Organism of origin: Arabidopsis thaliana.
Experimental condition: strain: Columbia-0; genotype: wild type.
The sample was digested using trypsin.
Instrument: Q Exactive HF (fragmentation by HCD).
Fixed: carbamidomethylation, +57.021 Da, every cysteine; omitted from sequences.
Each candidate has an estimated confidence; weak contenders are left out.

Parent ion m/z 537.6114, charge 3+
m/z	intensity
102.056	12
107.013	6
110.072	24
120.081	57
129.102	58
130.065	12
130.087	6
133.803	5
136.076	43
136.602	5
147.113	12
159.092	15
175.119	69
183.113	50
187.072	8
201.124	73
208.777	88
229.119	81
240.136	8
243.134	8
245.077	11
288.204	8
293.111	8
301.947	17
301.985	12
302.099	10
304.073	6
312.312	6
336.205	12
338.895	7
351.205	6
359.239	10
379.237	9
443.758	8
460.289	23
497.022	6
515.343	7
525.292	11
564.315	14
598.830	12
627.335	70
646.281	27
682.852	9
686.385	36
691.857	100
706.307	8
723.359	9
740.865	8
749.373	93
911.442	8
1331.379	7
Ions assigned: 175.119 -> y1; 515.343 -> y4; 379.237 -> y6(2+); 443.758 -> y7(2+); 525.292 -> y8(2+); 598.830 -> y9(2+); 627.335 -> y10(2+); 691.857 -> y11(2+); 749.373 -> y12(2+); 229.119 -> b2; 682.852 -> y11-H2O(2+); 740.865 -> y12-NH3(2+); 201.124 -> a2; 187.072 -> int EG; 243.134 -> int EI; 245.077 -> int DE; 293.111 -> int YE; 302.099 -> int DEG; 102.056 -> imm. E; 120.081 -> imm. F; 136.076 -> imm. Y
Possible sequences: {"LDEGFYEIEAIRR": 0.99}
Modifications: none; Monoisotopic mass: 1609.8100 Da; Precursor error: +1.5 ppm; Matched intensity: 58%; Backbone bonds with an ion: 9 of 12; Observed mass: 1609.812 Da; Residues the ladder does not order: I8-E9, A10-R12
Probable second peptide in the scan: KWEDSIADEKFDPETALR (4+), giving 288.204 -> y2; 359.239 -> y3; 460.289 -> y4; 646.281 -> b5; 686.385 -> y6